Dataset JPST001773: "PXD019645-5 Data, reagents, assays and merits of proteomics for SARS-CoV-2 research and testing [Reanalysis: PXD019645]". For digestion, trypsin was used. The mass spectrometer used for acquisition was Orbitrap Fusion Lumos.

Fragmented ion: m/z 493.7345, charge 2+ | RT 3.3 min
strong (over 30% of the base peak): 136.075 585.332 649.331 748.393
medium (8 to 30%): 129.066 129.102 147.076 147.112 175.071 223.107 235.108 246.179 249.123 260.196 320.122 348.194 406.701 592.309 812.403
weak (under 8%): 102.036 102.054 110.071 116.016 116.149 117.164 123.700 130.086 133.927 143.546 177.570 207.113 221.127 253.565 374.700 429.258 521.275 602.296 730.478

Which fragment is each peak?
{"y(1) +K": 147.112, "y(2) +V": 246.179, "y(4) +M[+15.9949]Q": 521.275, "y(5) +A": 592.309, "y(6) +G": 649.331, "y(7) +Y": 812.403, "y(7)++": 406.701, "b(2) +SS": 175.071, "y(1)-H2O": 129.102, "y(1)-NH3": 130.086, "y(6)-CH4SO": 585.332, "y(7)-CH4SO": 748.393, "y(7)-CH4SO++": 374.700, "b(3)-H2O": 320.122, "a(2)": 147.076, "GA internal": 129.066, "Y immonium": 136.075}

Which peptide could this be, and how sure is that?
SSYGAM[+15.9949]QVK
Confidence in the match: 99%